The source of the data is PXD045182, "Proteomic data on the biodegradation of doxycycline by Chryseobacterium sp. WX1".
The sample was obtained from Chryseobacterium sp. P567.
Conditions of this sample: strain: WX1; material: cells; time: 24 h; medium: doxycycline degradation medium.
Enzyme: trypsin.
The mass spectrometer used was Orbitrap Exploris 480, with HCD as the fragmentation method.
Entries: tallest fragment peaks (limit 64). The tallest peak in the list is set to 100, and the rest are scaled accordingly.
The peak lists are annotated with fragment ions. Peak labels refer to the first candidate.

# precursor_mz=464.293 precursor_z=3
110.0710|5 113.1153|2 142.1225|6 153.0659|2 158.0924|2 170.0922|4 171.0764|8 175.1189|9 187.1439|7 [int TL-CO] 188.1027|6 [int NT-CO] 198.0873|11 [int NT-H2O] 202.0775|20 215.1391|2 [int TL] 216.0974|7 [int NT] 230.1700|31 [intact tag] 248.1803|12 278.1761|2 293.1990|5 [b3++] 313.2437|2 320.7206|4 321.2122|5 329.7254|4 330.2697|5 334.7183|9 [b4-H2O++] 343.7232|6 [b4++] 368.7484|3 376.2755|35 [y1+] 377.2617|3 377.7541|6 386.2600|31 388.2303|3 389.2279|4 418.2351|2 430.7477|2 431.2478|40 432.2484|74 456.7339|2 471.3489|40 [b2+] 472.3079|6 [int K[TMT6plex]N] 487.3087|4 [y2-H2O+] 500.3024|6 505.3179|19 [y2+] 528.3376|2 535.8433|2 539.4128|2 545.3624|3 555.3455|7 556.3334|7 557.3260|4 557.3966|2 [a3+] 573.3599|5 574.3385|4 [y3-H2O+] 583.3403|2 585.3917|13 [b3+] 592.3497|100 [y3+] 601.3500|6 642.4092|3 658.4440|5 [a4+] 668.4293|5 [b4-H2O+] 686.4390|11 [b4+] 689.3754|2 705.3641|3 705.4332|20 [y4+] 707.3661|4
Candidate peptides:
1) LK[TMT6plex]NTLSEK[TMT6plex] (99%)
Modified residues: a TMT 6/10/11-plex tag on K2 and a TMT 6/10/11-plex tag on K8
Formula: C56[13C]8H113N13[15N]2O18
Cleavages seen: 6 of 7
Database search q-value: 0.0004
Neutral mass: 1389.857 Da